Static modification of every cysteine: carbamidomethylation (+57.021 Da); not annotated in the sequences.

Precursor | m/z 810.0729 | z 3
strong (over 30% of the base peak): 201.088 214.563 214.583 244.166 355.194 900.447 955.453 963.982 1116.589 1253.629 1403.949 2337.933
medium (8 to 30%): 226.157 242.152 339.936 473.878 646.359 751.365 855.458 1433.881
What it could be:
1. AESTLQNSSSAVHTESNK(+72.02)LQPK | 35%
Assignments: b2 (201.088), y2-H2O (226.157), internal LQ (242.152), y2 (244.166), y17^2 (963.982), y9 (1116.589)

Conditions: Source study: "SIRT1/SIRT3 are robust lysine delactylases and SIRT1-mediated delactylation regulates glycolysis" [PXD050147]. Species sampled: Homo sapiens. The study asks whether the sirtuins SIRT1 and SIRT3 remove lysine lactylation (Kla) and which proteins they target. Proteins from wild-type, SIRT1 knockout and SIRT3 knockout HepG2 cells were digested, and lactylated or acetylated peptides were enriched with pan-specific antibodies and quantified. Proteins were digested with trypsin. For these measurements the instrument was Q Exactive HF and fragmentation was done by HCD.